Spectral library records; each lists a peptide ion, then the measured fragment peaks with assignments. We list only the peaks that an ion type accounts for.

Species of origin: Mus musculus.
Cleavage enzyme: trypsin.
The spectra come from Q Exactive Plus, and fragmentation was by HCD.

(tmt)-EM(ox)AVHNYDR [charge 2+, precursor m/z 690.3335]
110.071 6 imm. H
112.087 3 imm. R-NH3
158.093 2 y1-NH3
175.119 24 y1
230.170 10 cleaved tag
331.218 6 a1
359.213 4 b1
513.286 2 b3-CH4SO
658.332 100 b4-H2O
676.355 2 b4
681.319 2 p-H2O++
681.815 2 p-NH3++
874.420 2 y7
957.452 3 y8-CH4SO
1141.546 5 b8-CH4SO
Conf.: 99%

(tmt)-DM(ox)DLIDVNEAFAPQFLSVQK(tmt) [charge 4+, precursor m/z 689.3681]
102.055 15 imm. E
120.081 100 imm. F
187.108 13 internal-SV
226.119 47 internal-PQ
229.118 21 internal-DL
230.171 51 cleaved tag
244.092 23 internal-NE
373.187 27 internal-PQF
376.276 98 y1
487.306 13 y2-NH3
504.335 87 y2
603.404 27 y3
607.259 45 b3
720.343 43 b4
803.520 17 y5
833.426 23 b5
884.452 15 b6-CH4SO
948.453 47 b6
1047.517 13 b7
1175.708 17 y8
Conf.: 99%

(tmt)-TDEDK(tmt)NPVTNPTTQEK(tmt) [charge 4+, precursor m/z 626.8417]
171.113 9 internal-PT-CO
199.108 6 internal-PT
230.170 19 cleaved tag
308.186 7 y3-H2O++
376.275 39 y1
446.245 6 b2
466.767 7 y6++
505.318 38 y2
524.289 18 b5++
581.311 100 b6++
616.349 12 y3-NH3
629.838 11 b7++
633.376 31 y3
679.371 38 b8++
690.310 7 b4
716.410 6 y4-H2O
720.891 18 b9-H2O++
729.895 19 b9++
734.424 40 y4
777.911 9 b10-H2O++
778.410 15 b10-NH3++
786.917 59 b10++
835.467 8 y5
932.532 6 y6
Conf.: 99%

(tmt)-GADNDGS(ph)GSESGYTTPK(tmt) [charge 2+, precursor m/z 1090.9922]
230.170 13 cleaved tag
287.191 2 b1
358.229 3 b2
376.277 4 y1
473.258 21 b3
473.330 45 y2
574.376 7 y3
587.295 3 b4
675.424 6 y4
702.325 22 b5
828.368 9 b7-H3PO4
895.508 3 y6
982.539 4 y7
1042.004 100 p-H3PO4++
1081.988 6 p-H2O++
1101.463 3 b10-H3PO4
1255.642 4 y10
1381.681 7 y12-H3PO4
1408.574 2 b13-H3PO4
Conf.: 95%

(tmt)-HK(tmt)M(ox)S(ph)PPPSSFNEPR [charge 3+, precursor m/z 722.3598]
110.072 14 imm. H
175.119 24 y1
230.171 44 cleaved tag
255.145 10 y2-NH3
272.172 91 y2
339.234 14 a1
362.747 19 b2++
367.229 12 b1
470.776 100 b4-H3PO4++
515.753 12 y9++
564.277 13 y10++
689.700 69 p-H3PO4+++
701.024 27 p-CH4SO+++
716.358 7 p-H2O+++
933.442 19 y8
1030.498 16 y9
1127.549 93 y10
Conf.: 99%